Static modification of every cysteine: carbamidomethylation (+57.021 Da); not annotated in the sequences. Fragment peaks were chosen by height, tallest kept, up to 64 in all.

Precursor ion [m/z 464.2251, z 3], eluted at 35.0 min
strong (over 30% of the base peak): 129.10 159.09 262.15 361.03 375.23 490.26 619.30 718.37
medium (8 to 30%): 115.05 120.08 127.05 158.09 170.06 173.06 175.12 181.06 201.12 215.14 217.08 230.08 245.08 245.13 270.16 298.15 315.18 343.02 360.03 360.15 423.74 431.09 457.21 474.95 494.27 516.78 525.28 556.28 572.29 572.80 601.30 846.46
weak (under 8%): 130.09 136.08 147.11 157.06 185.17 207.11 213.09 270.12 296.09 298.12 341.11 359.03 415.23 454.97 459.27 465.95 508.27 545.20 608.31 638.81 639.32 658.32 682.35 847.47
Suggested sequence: GGDEWKVEDLSR 0.99
Modifications: none | Formula: C59H91N17O22 | Calculated mass: 1389.6525 Da | Error: +0.7 ppm | Bonds covered: 10 of 11 | Precursor neutral mass: 1389.653 Da | Stretches of unproven order: none
Interpreted peaks:
b2	115.05
y1-NH3	158.09
immonium W	159.09
int(GD)	173.06
y1	175.12
int(LS)	201.12
int(DE-CO)	217.08
b3	230.08
int(DE)	245.08
y2-NH3	245.13
y2	262.15
int(WK)	315.18
b4-H2O	341.11
y3	375.23
y7-NH3 2+	415.23
y7 2+	423.74
y4	490.26
y8-NH3 2+	508.27
y8 2+	516.78
b5	545.20
y5-H2O	601.30
y5	619.30
y10 2+	638.81
y11-H2O 2+	658.32
y6	718.37

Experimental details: The origin of the sample is Homo sapiens. Fragmentation method: HCD.